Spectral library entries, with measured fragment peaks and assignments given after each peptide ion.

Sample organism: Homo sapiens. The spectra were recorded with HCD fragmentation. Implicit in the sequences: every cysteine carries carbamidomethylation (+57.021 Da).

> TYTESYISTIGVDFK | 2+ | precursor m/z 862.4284
'111.060': 2
'119.050': 2
'120.082': 7 <F immonium>
'129.103': 14 <y1-H2O+>
'130.087': 5 <y1-NH3+>
'135.069': 1
'136.076': 28 <Y immonium>
'140.071': 2
'147.113': 12 <y1+>
'168.067': 1
'170.046': 1
'174.092': 5
'185.093': 3
'187.145': 1 <TI-CO internal>
'192.103': 9
'193.098': 7
'197.128': 1 <TI-H2O internal>
'199.072': 2
'202.086': 2
'203.103': 8 <TE-CO internal>
'205.097': 1
'212.102': 1
'213.087': 5 <TE-H2O internal>
'215.139': 2 <TI internal>
'219.114': 2
'223.108': 3 <SY-CO internal>
'230.081': 1
'231.098': 17 <TE internal>
'235.107': 1 <DF-CO internal>
'237.124': 100 <a2+>
'247.108': 7 <b2-H2O+>
'249.159': 2
'251.103': 5 <SY internal>
'257.077': 1
'263.105': 2 <DF internal>
'265.119': 27 <b2+>
'272.125': 8 <GVD internal>
'276.171': 3 <y2-H2O+>
'277.155': 1 <y2-NH3+>
'282.108': 1
'284.161': 2
'294.151': 2
'294.182': 40 <y2+>
'300.120': 14 <TES-H2O internal>
'316.130': 3
'318.131': 6 <TES internal>
'318.182': 1
'322.143': 2
'330.144': 2
'334.141': 3
'335.089': 1
'341.182': 1
'346.179': 2
'348.157': 16 <b3-H2O+>
'360.190': 1
'362.134': 4
'366.166': 9 <b3+>
'376.151': 7
'385.210': 2 <IGVD internal>
'391.199': 7 <y3-H2O+>
'391.564': 1
'400.151': 2
'409.210': 30 <y3+>
'414.165': 1
'429.215': 2
'432.176': 5
'435.190': 2
'440.250': 2
'444.239': 4
'445.170': 2
'459.191': 1
'463.184': 8
'475.215': 1
'477.204': 3 <b4-H2O+>
'486.257': 1
'508.279': 9 <y4+>
'545.206': 2
'546.224': 6
'563.217': 2
'564.230': 5 <b5-H2O+>
'565.300': 35 <y5+>
'576.263': 2
'581.241': 1
'678.386': 17 <y6+>
'686.371': 2
'691.264': 2
'709.289': 5
'723.834': 1
'727.294': 2 <b6-H2O+>
'760.354': 1
'779.433': 10 <y7+>
'840.379': 2 <b7-H2O+>
'866.462': 37 <y8+>
'881.083': 2
'936.457': 2
'979.549': 32 <y9+>
'1142.618': 13 <y10+>
'1229.652': 15 <y11+>
'1358.697': 3 <y12+>
'1459.735': 8 <y13+>
Reliability: 99%

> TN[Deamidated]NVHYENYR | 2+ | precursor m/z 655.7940
'110.072': 17 <H immonium>
'136.076': 4 <Y immonium>
'157.062': 2
'158.093': 4 <y1-NH3+>
'166.062': 2
'166.099': 1
'171.077': 2
'175.120': 10 <y1+>
'184.073': 2
'185.057': 2
'186.124': 5
'199.072': 4 <b2-H2O+>
'202.083': 2 <N[Deamidated]N-CO internal>
'206.094': 1
'209.140': 2 <VH-CO internal>
'212.068': 1
'217.083': 5 <b2+>
'220.109': 2
'230.078': 13 <N[Deamidated]N internal>
'237.135': 8 <VH internal>
'250.120': 2
'268.095': 2
'269.089': 4
'273.136': 5 <HY-CO internal>
'284.126': 2
'286.104': 3
'293.115': 2 <YE internal>
'296.090': 2
'301.129': 8 <HY internal>
'303.133': 1 <a3+>
'313.116': 9 <b3-H2O+>
'314.097': 6 <b3-NH3+>
'321.157': 3 <y2-NH3+>
'329.148': 3 <N[Deamidated]NV internal>
'331.126': 22 <b3+>
'333.168': 3
'338.183': 7 <y2+>
'351.179': 3 <NVH internal>
'367.163': 6
'384.190': 2
'385.173': 6
'395.159': 2
'400.201': 1 <VHY internal>
'402.200': 9 <a4+>
'407.158': 3 <YEN internal>
'412.173': 4
'413.167': 4 <b4-NH3+>
'418.175': 1
'430.197': 5 <b4+>
'432.195': 1 <y6-H2O++>
'435.202': 5 <y3-NH3+>
'438.210': 1
'441.201': 42 <y6++>
'452.227': 21 <y3+>
'466.207': 2 <N[Deamidated]NVH internal>
'490.735': 6 <y7++>
'495.728': 4
'504.222': 2
'521.247': 3
'521.725': 2
'522.230': 4
'530.245': 2
'530.734': 2
'532.216': 2
'539.251': 10
'544.218': 2 <HYEN internal>
'547.757': 14 <y8++>
'549.244': 9 <b5-H2O+>
'550.238': 3
'563.261': 3 <y4-H2O+>
'564.249': 2 <y4-NH3+>
'567.254': 6 <b5+>
'581.271': 31 <y4+>
'596.263': 1 <y9-H2O++>
'596.756': 3 <y9-NH3++>
'605.270': 10 <y9++>
'629.269': 1
'629.766': 2
'630.264': 2
'638.277': 2
'646.789': 5 <prec-H2O++>
'647.286': 5 <prec-NH3++>
'702.314': 2
'707.279': 3
'709.298': 1
'713.300': 1
'726.321': 2 <y5-H2O+>
'727.308': 4 <y5-NH3+>
'730.320': 3 <b6+>
'744.334': 100 <y5+>
'754.319': 2
'821.360': 1
'859.363': 2 <b7+>
'863.381': 1 <y6-H2O+>
'864.368': 5 <y6-NH3+>
'881.394': 87 <y6+>
'891.381': 4
'973.402': 1 <b8+>
'980.463': 19 <y7+>
'1094.507': 5 <y8+>
Reliability: 99%